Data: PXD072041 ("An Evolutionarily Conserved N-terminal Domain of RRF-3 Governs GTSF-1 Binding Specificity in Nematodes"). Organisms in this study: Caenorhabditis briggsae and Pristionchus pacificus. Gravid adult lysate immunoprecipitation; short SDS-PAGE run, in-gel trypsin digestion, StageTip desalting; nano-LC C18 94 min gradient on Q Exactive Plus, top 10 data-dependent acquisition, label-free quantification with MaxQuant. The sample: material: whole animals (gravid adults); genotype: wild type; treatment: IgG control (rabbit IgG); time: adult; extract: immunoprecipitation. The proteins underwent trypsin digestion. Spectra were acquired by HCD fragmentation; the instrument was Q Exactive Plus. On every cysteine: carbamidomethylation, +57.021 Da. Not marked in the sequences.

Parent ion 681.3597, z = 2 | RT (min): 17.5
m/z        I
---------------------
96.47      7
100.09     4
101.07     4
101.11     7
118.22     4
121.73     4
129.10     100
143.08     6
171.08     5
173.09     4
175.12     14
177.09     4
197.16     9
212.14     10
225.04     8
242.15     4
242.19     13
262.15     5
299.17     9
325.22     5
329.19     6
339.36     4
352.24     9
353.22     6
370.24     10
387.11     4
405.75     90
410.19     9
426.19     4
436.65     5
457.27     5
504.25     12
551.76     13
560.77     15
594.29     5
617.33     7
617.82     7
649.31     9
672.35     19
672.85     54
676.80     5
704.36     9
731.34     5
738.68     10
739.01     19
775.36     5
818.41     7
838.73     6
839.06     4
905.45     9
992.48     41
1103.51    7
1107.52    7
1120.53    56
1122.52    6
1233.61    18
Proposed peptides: {"KIQSSNSLNQSR": "99%"}
Formula: C54H96N20O21
Monoisotopic mass: 1360.7059 Da
Precursor error: -0.8 ppm
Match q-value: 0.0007
Protein match: V-type proton ATPase subunit E (WBGene00304643, A0A8R1Z9W5)
Residues: 92-103
Precursor neutral mass: 1360.705 Da
Peaks accounted for: 101.07 [immonium Q], 101.11 [a(1)], 175.12 [y(1)], 242.15 [internal IQ], 242.19 [b(2)], 262.15 [y(2)], 352.24 [b(3)-H2O], 353.22 [b(3)-NH3], 370.24 [b(3)], 457.27 [b(4)], 504.25 [y(4)], 551.76 [y(10)-H2O 2+], 560.77 [y(10) 2+], 617.33 [y(5)], 672.35 [precursor-H2O 2+], 672.85 [precursor-NH3 2+], 704.36 [y(6)], 818.41 [y(7)], 905.45 [y(8)], 992.48 [y(9)], 1103.51 [y(10)-NH3], 1120.53 [y(10)], 1233.61 [y(11)]